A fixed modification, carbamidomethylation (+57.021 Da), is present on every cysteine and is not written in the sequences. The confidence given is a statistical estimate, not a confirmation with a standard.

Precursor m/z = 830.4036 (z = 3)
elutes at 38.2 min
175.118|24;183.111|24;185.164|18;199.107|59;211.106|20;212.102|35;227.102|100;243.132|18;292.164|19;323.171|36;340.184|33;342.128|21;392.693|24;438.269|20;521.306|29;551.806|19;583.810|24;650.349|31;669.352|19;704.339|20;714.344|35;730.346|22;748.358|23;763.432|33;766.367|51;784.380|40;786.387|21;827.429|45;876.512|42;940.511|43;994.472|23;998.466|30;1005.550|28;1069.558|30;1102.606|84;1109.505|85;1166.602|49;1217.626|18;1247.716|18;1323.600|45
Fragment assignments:
mz,ion
183.11,a2
211.11,b2
340.18,internal PEL
342.13,internal DPE
438.27,y3
521.31,y4-64
551.81,y9-64^2+
583.81,y9^2+
650.35,y5-64
669.35,internal PNKTLD
714.34,y5
748.36,y12^2+
763.43,y6-64
766.37,b7
827.43,y6
876.51,y7-64
940.51,y7
994.47,b9
1005.55,y8-64
1069.56,y8
1102.61,y9-64
1109.51,b10
1166.60,y9
1217.63,y10-64
1323.60,b12
Putative peptide: (pyro)-QVDPNKTLDDVDPELLEM(ox)YKK
Probability: 0.99
Formula: C109H173N25O39S
Calculated monoisotopic mass: 2488.2043 Da
Mass error: -6.2 ppm
Matched intensity: 64%
Bonds covered: 10 of 20
From protein: FeS assembly protein SufB (Fjoh_1184, A5FKQ8)
Location: 93-113
Precursor neutral mass: 2488.189 Da

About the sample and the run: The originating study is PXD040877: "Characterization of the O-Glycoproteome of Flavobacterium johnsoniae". The specimen is from Flavobacterium johnsoniae UW101. Conditions of this sample: strain: UW101; material: soluble fraction; extract: SDS-PAGE gel bands, trypsin digest. Digestion protease: trypsin. Instrument = Orbitrap Fusion Lumos.